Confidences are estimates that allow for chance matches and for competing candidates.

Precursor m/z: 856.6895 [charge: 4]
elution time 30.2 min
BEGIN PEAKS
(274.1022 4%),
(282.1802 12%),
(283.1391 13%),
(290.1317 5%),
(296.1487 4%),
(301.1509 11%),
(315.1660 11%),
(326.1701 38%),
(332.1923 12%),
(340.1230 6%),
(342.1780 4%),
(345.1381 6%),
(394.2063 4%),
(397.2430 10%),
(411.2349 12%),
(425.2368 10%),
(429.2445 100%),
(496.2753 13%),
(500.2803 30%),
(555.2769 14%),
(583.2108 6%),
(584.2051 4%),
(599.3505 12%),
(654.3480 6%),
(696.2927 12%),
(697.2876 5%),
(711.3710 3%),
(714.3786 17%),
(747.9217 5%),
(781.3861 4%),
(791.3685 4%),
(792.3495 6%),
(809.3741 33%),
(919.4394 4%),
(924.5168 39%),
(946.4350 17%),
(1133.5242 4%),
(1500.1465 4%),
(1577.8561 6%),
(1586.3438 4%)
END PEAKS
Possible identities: {"HSDNELLHWMVALDGKPLASGEVPLDVAPQGK": "fairly confident"}
Modifications: none
Theoretical neutral mass: 3422.7293 Da
Precursor error: -0.1 ppm
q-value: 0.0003
Measured neutral mass: 3422.729 Da
Ions assigned:
| m/z | ion |
|---|---|
| 274.10 | internal SGE |
| 282.18 | internal PLA |
| 283.14 | internal PQG |
| 301.15 | internal DGK |
| 315.17 | y3-NH3 |
| 326.17 | internal EVP |
| 332.19 | y3 |
| 340.12 | b3 |
| 345.14 | internal ASGE |
| 411.23 | y4-H2O |
| 425.24 | internal VPLD |
| 429.24 | y4 |
| 496.28 | internal PLDVA |
| 500.28 | y5 |
| 555.28 | internal PLASGE |
| 583.21 | b5 |
| 599.35 | y6 |
| 696.29 | b6 |
| 714.38 | y7 |
| 781.39 | a7 |
| 791.37 | b7-H2O |
| 792.35 | b7-NH3 |
| 809.37 | b7 |
| 924.52 | y9 |
| 946.44 | b8 |
| 1577.86 | y16 |

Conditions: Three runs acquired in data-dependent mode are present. The proteins had been digested by trypsin. Spectra were acquired by HCD fragmentation.